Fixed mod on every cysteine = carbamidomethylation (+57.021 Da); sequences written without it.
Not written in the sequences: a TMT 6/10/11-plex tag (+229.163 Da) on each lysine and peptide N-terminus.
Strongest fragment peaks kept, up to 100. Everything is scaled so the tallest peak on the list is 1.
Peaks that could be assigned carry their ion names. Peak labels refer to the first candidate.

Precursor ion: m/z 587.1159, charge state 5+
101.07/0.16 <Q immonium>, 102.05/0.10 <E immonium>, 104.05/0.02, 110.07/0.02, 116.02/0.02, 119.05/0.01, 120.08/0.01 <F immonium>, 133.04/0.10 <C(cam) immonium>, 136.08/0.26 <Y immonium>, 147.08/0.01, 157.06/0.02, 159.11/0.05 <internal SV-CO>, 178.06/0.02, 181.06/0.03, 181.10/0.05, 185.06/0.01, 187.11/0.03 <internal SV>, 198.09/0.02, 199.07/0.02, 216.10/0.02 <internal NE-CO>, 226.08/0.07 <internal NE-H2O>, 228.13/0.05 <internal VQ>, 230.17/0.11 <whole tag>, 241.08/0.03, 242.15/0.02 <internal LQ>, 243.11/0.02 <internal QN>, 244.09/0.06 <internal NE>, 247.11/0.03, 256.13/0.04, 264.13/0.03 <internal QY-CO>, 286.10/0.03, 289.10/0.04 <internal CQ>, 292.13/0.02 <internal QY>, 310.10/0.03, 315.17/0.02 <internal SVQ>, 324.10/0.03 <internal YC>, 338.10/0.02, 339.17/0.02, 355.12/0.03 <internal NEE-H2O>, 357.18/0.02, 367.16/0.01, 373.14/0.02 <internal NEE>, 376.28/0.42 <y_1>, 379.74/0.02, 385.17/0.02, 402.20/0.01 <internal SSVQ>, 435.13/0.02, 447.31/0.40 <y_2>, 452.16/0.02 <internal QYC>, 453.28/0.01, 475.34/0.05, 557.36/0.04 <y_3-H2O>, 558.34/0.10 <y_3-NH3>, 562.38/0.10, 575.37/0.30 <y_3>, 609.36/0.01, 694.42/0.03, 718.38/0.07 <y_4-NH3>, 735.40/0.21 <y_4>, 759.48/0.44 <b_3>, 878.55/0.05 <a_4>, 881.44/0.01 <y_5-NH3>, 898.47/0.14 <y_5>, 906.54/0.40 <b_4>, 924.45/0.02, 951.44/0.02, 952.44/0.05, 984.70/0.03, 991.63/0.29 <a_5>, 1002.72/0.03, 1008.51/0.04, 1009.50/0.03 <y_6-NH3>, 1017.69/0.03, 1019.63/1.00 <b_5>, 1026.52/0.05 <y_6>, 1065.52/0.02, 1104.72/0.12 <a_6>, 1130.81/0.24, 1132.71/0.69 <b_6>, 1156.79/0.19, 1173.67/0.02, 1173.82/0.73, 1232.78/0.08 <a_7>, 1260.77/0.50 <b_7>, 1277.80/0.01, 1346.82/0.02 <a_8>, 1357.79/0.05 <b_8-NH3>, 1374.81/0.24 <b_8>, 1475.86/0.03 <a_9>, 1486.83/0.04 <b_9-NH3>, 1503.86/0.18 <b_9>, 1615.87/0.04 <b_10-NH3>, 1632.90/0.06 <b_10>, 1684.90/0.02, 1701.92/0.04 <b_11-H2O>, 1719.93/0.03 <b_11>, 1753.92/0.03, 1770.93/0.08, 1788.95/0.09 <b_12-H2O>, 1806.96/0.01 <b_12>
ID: KGDFLLQNEESSVQYCQAK - near certain
Mods: only the fixed ones | Elemental formula: C120[13C]12H210N29[15N]3O40S | Precursor error: +0.5 ppm | Explained intensity: 76% | Bond coverage: 16 of 18 | Taxon: Homo sapiens | Stretches of unproven order: K1-D3

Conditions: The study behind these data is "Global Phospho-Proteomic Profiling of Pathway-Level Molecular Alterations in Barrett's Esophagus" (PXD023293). The biological source of the sample is Homo sapiens. The sample: material: esophageal biopsy; multiplexed: Barrett's esophagus, paired adjacent normal and non-Barrett's control biopsies. Protease used: trypsin. The instrument used was Q Exactive HF-X. The peak lists were processed by MaxQuant, which moves fragments of known charge to their 1+ m/z.